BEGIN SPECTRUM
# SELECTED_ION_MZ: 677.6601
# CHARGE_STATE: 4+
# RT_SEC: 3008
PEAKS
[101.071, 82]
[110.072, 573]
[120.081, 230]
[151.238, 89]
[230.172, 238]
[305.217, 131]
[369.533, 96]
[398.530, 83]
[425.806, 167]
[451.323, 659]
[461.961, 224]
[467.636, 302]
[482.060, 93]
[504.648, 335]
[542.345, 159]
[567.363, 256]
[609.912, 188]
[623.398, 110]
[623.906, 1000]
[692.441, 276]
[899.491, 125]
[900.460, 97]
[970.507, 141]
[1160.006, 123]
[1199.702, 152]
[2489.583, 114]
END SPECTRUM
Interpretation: (tmtpro)-LK(tmtpro)PEGLHQLLAGFEDK(tmtpro) 99%
Modifications: a TMTpro tag on the N-terminus, a TMTpro tag on K2 and a TMTpro tag on K16
Molecular formula: C106[13C]21H206N24[15N]6O33
Backbone bonds with an ion: 9 of 15
Source protein: Inosine triphosphate pyrophosphatase (Itpa, Q9D892)
Location: 95-110
Taxon: Mus musculus
Order not fixed by the main ion series: L1-K2, P3-G5, G12-D15
Fragment annotation: 451.323 -> y1 | 899.491 -> y5 | 970.507 -> y6 | 425.806 -> b2²⁺ | 567.363 -> b5²⁺ | 623.906 -> b6²⁺ | 692.441 -> b7²⁺ | 461.961 -> b7³⁺ | 504.648 -> b8³⁺ | 542.345 -> b9³⁺ | 101.071 -> imm. Q | 110.072 -> imm. H | 120.081 -> imm. F | 305.217 -> intact tag

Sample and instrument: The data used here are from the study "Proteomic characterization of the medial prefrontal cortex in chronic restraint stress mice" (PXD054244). Material from Mus musculus was analysed. The sample: material: medial prefrontal cortex. Cleavage enzyme: trypsin. These spectra were measured on Orbitrap Fusion Lumos.